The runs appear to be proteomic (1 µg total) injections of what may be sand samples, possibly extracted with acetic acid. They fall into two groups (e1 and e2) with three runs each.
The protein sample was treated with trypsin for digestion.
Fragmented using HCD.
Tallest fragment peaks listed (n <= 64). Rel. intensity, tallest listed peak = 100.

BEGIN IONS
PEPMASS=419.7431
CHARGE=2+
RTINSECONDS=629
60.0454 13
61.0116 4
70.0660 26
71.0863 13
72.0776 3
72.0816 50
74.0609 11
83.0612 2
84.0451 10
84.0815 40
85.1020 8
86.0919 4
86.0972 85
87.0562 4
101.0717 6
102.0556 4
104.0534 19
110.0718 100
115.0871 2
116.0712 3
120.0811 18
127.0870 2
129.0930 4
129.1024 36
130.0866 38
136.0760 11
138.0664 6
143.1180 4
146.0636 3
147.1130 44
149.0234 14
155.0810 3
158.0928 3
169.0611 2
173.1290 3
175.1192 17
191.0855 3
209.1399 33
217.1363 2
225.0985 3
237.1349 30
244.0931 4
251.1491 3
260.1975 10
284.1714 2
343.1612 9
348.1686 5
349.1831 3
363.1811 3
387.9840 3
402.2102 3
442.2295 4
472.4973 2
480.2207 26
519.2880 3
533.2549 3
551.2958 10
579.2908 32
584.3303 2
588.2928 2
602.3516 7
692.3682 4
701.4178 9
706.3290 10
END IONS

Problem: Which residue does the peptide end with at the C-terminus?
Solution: Lysine [K].

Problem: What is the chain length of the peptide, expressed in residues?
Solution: Its length is 7 residues.

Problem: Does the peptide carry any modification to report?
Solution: No reportable modification.

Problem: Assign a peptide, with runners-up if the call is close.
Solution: {"HVENVLK": 0.98}

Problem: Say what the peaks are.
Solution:
  147.1130 y1
  260.1975 y2
  602.3516 y5
  701.4178 y6
  237.1349 b2
  480.2207 b4
  579.2908 b5
  692.3682 b6
  129.1024 y1-H2O
  130.0866 y1-NH3
  348.1686 b3-H2O
  209.1399 a2
  551.2958 a5
  244.0931 internal EN
  343.1612 internal VEN
  442.2295 internal VENV
  72.0816 imm(V)
  84.0451 imm(E-H2O)
  84.0815 imm(K-NH3)
  86.0972 imm(L/I)
  87.0562 imm(N)
  102.0556 imm(E)
  110.0718 imm(H)